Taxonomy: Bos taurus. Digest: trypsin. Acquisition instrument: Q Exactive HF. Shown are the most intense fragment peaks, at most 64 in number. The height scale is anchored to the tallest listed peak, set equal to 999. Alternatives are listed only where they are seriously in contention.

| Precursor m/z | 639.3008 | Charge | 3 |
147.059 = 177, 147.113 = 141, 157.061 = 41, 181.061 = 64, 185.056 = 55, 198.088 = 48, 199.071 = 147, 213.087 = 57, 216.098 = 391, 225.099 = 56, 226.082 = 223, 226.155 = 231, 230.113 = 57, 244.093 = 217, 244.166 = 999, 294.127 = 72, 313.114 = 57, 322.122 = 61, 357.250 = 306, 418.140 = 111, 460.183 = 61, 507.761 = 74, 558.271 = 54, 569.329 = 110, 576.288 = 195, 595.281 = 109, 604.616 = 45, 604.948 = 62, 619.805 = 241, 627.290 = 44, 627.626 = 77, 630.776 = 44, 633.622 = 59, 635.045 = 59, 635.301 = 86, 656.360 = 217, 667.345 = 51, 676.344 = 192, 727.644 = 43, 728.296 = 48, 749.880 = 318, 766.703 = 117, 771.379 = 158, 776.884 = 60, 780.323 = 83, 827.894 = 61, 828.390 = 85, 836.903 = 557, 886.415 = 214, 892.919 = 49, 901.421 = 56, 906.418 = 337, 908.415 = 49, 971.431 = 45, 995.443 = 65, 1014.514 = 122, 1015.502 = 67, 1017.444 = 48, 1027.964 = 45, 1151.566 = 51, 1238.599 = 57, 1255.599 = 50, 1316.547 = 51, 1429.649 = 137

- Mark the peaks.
  * 147.11 = y1
* 213.09 = internal PD
* 216.10 = a2
* 225.10 = internal SH
* 226.08 = b2-18
* 226.16 = y2-18
* 244.09 = b2
* 244.17 = y2
* 294.13 = internal C[+71.0371]F-28
* 322.12 = internal C[+71.0371]F
* 357.25 = y3
* 418.14 = b3
* 507.76 = y9^2
* 558.27 = y14^3
* 569.33 = y5
* 576.29 = y10^2
* 619.81 = y11^2
* 630.78 = b10^2
* 633.62 = precursor-17^3
* 656.36 = y6
* 667.35 = y12-18^2
* 676.34 = y12^2
* 749.88 = y13^2
* 771.38 = y7
* 780.32 = b13^2
* 827.89 = y14-18^2
* 828.39 = y14-17^2
* 836.90 = y14^2
* 886.42 = y8
* 892.92 = y15-17^2
* 901.42 = y15^2
* 1014.51 = y9
* 1151.57 = y10
* 1238.60 = y11

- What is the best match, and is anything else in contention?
    NEC[+71.0371]FLSHKDDSPDLPK, probability 99%